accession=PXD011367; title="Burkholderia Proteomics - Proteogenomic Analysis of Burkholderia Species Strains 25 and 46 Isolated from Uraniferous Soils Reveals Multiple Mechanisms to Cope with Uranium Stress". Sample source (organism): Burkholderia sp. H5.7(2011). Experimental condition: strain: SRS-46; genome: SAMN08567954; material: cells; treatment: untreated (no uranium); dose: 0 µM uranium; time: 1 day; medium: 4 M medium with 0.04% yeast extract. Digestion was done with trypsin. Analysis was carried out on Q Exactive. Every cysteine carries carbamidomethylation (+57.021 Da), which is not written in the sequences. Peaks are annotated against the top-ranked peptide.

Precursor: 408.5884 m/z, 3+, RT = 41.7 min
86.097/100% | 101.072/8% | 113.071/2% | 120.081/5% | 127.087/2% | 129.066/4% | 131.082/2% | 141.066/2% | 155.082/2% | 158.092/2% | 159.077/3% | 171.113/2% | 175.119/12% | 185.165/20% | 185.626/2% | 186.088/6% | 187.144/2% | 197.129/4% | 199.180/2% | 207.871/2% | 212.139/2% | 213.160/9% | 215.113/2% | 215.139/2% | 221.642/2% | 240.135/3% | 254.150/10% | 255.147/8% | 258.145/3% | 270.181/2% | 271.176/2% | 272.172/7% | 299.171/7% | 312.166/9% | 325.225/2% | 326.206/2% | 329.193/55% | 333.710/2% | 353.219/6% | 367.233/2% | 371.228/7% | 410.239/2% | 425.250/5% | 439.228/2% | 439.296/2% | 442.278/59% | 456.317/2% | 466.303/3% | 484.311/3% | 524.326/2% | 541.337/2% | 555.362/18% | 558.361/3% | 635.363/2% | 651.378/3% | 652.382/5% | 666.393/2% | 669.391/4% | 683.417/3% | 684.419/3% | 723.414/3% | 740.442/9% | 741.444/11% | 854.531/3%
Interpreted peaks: 175.119 (y1 +R), 272.172 (y2 +P), 329.193 (y3 +G), 442.278 (y4 +L), 221.642 (y4^2), 555.362 (y5 +I), 683.417 (y6 +Q), 740.442 (y7 +G), 213.160 (b2 +IV), 270.181 (b3 +G), 371.228 (b4 +T), 484.311 (b5 +L), 541.337 (b6 +G), 669.391 (b7 +Q), 158.092 (y1-NH3), 255.147 (y2-NH3), 312.166 (y3-NH3), 425.250 (y4-NH3), 666.393 (y6-NH3), 723.414 (y7-NH3), 353.219 (b4-H2O), 466.303 (b5-H2O), 651.378 (b7-H2O), 185.165 (a2), 456.317 (a5), 127.087 (internal-GP-CO), 131.082 (internal-GT-CO), 141.066 (internal-GT-H2O), 155.082 (internal-GP), 159.077 (internal-GT), 171.113 (internal-LG), 186.088 (internal-GQ), 187.144 (internal-TL-CO), 197.129 (internal-TL-H2O), 215.139 (internal-TL), 240.135 (internal-VGT-H2O), 258.145 (internal-VGT), 299.171 (internal-LGQ), 86.097 (L/I immonium), 101.072 (Q immonium)
Sequence: IVGTLGQILGPR - very high
Modified residues: none
Precursor error: +2.9 ppm
Explained intensity: 84%
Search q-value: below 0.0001
Residues whose order the peaks leave open: I1-V2